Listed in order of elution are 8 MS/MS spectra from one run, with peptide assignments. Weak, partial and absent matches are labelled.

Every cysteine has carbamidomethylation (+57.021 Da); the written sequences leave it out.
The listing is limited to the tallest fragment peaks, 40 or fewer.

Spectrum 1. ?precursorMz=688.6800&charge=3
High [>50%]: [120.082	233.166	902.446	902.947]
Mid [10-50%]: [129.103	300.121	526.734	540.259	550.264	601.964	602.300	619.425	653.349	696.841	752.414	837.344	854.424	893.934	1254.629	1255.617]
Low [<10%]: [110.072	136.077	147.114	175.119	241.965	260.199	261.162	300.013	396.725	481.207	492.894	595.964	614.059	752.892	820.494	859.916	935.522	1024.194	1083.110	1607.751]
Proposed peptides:
- FLPSDLHN[Deamidated]GDSKVIYMAR | 90%
Mass error: +1.7 ppm
Bond coverage: 7 of 17
Protein match: Sulfotransferase 4A1 (SULT4A1, Q9BR01)
Species: Homo sapiens
Fragment assignments: 110.072 (imm(H)), 120.082 (imm(F)), 136.077 (imm(Y)), 175.119 (y1), 233.166 (a2), 261.162 (b2), 300.121 (int PSD), 481.207 (int DLHN[Deamidated]), 540.259 (y4), 550.264 (int PSDLH), 601.964 (y16+++), 602.300 (y16+++ iso1), 653.349 (y5), 752.414 (y6), 752.892 (y13++), 893.934 (y16-NH3++), 902.446 (y16++), 902.947 (y16++ iso1), 1254.629 (y11)

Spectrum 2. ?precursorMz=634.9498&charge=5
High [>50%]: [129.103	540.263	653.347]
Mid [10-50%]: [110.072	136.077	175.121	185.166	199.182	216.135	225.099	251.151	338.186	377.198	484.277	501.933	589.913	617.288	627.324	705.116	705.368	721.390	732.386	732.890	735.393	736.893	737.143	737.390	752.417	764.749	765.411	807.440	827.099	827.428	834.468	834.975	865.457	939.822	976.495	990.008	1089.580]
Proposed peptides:
- LIKSHLPYRFLPSDLHNGDSKVIYMAR | 90%
Mass error: +8.4 ppm
Bond coverage: 9 of 26
Protein match: Sulfotransferase 4A1 (SULT4A1, Q9BR01)
Species: Homo sapiens
Fragment assignments: 110.072 (imm(H)), 136.077 (imm(Y)), 175.121 (y1), 199.182 (a2), 216.135 (int KS), 225.099 (int SH), 251.151 (int HL), 338.186 (int SHL), 377.198 (y3), 484.277 (y8++), 501.933 (y13+++), 540.263 (y4), 627.324 (y11++), 653.347 (y5), 735.393 (b19+++), 752.417 (y6), 827.099 (y21+++), 827.428 (y21+++ iso1), 834.468 (b14++), 834.975 (b14++ iso1)

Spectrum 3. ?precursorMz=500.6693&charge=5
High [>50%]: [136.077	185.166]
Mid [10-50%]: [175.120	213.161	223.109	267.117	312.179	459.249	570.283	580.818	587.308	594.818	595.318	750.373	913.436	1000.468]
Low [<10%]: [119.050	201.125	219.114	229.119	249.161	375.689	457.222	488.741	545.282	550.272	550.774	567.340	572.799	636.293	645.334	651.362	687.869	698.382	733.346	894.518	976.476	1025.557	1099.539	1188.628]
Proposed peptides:
- VIYMARNPKDLVVSYYQFHR | 99%
Mass error: +8.3 ppm
Bond coverage: 11 of 19
Protein match: Sulfotransferase 4A1 (SULT4A1, Q9BR01)
Species: Homo sapiens
Fragment assignments: 136.077 (imm(Y)), 175.120 (y1), 185.166 (a2), 201.125 (int DL-CO), 213.161 (b2), 229.119 (int DL), 312.179 (y2), 375.689 (y5++), 457.222 (y6++), 459.249 (y3), 550.272 (y8++), 550.774 (y8++ iso1), 570.283 (y4-NH3), 587.308 (y4), 594.818 (b10++), 595.318 (b10++ iso1), 651.362 (b11++), 733.346 (y5-NH3), 750.373 (y5), 913.436 (y6), 1000.468 (y7), 1099.539 (y8), 1188.628 (b10)

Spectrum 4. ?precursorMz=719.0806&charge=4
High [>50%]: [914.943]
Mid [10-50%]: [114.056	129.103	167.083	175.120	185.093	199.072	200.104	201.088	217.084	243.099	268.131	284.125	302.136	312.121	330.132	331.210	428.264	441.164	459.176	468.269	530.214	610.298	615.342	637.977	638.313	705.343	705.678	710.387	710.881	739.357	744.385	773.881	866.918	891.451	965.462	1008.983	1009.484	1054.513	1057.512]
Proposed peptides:
- [Acetyl]-AESEAETPSTPGEFESKYFEFHGVR | 99%
Mass error: +3.7 ppm
Bond coverage: 16 of 24
Protein match: Sulfotransferase 4A1 (SULT4A1, Q9BR01)
Species: Homo sapiens
Fragment assignments: 114.056 (b1), 167.083 (int PS-H2O), 175.120 (y1), 185.093 (int PS), 199.072 (int ES-H2O), 201.088 (int EA), 217.084 (int ES), 243.099 (b2), 284.125 (int PGE), 302.136 (a3), 312.121 (b3-H2O), 330.132 (b3), 331.210 (y3), 441.164 (b4-H2O), 459.176 (b4), 468.269 (y4), 530.214 (b5), 610.298 (y15+++), 615.342 (y5), 705.343 (y18+++), 705.678 (y18+++ iso1), 744.385 (y6), 891.451 (y7), 914.943 (y15++), 965.462 (y16++), 1008.983 (y17++), 1009.484 (y17++ iso1), 1054.513 (y8), 1057.512 (y18++)

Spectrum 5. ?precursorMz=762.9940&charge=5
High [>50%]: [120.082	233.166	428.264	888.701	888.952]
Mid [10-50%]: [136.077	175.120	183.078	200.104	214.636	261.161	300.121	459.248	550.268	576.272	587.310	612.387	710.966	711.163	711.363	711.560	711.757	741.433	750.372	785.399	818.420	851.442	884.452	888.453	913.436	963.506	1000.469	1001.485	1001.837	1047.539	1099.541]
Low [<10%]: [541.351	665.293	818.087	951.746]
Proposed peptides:
- FLPSDLHN[Deamidated]GDSKVIYMARNPKDLVVSYYQFHR | 70%
- FLPSDLHNGDSKVIYMARN[Deamidated]PKDLVVSYYQFHR | 10%
- FLPSDLHNGDSKVIYMARNPKDLVVSYYQFHR via the M+1 peak | 5%
Protein match: Sulfotransferase 4A1 (SULT4A1, Q9BR01)
Species: Homo sapiens
Fragment assignments for the first candidate: 120.082 (imm(F)), 136.077 (imm(Y)), 175.120 (y1), 233.166 (a2), 261.161 (b2), 300.121 (int PSD), 459.248 (y3), 550.268 (y8++), 587.310 (y4), 665.293 (int PSDLHN[Deamidated]), 750.372 (y5), 913.436 (y6), 1000.469 (y7), 1099.541 (y8)

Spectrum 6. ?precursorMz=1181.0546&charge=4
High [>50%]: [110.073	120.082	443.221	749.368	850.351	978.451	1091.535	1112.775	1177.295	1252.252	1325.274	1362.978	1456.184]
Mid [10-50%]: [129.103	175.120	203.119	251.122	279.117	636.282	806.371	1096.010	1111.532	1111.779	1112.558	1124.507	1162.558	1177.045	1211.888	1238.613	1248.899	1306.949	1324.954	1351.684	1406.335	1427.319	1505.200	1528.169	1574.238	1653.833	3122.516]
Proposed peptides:
- FMNDKLGYGSWFEHVQEFWEHRMDSNVLFLKYEDMHR | 90%
Mass error: +8.0 ppm
Bond coverage: 13 of 36
Protein match: Sulfotransferase 4A1 (SULT4A1, Q9BR01)
Species: Homo sapiens
Fragment assignments: 110.073 (imm(H)), 120.082 (imm(F)), 175.120 (y1), 251.122 (a2), 279.117 (b2), 443.221 (y3), 636.282 (b5), 749.368 (b6), 806.371 (b7), 850.351 (y6), 978.451 (y7), 1091.535 (y8), 1096.010 (y17++), 1238.613 (y9), 1324.954 (y31+++), 1351.684 (y10), 1505.200 (y23++)

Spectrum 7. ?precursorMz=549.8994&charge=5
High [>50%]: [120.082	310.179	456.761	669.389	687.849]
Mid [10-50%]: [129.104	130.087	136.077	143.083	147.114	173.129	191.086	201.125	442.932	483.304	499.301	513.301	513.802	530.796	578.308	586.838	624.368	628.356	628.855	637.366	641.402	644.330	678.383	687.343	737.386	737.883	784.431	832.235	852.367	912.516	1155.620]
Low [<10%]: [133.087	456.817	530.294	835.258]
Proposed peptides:
- GRVGLWKDIFTVSMNEKFDLVYK | 98%
Mass error: +9.0 ppm
Bond coverage: 11 of 22
Protein match: Sulfotransferase 4A1 (SULT4A1, Q9BR01)
Species: Homo sapiens
Fragment assignments: 120.082 (imm(F)), 129.104 (y1-H2O), 130.087 (y1-NH3), 136.077 (imm(Y)), 147.114 (y1), 173.129 (int TV-CO), 201.125 (int TV), 310.179 (y2), 456.761 (b8++), 483.304 (b5), 513.301 (b9++), 513.802 (b9++ iso1), 578.308 (y9++), 586.838 (b10++), 628.356 (b11-H2O++), 628.855 (b11-NH3++), 637.366 (y5), 669.389 (b6), 678.383 (b12-NH3++), 687.343 (y11++), 784.431 (y6), 912.516 (b8), 1155.620 (y9)

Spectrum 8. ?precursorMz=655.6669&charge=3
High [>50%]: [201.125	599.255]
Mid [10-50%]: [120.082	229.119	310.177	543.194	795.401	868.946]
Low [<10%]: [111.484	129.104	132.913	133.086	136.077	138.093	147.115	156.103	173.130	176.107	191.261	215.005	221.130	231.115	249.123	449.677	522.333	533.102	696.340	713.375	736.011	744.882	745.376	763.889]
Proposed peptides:
- DIFTVSM[Oxidation]NEKFDLVYK | 90%
Mass error: +9.5 ppm
Bond coverage: 6 of 15
Protein match: Sulfotransferase 4A1 (SULT4A1, Q9BR01)
Species: Homo sapiens
Fragment assignments: 120.082 (imm(F)), 129.104 (y1-H2O), 136.077 (imm(Y)), 147.115 (y1), 201.125 (a2), 221.130 (int FT-CO), 229.119 (b2), 231.115 (int FT-H2O), 249.123 (int FT), 310.177 (y2), 522.333 (y4), 744.882 (y12++), 795.401 (y13++), 868.946 (y14++)

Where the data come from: The biological material was derived from Homo sapiens. Cleaved with trypsin. Dissociation method: HCD.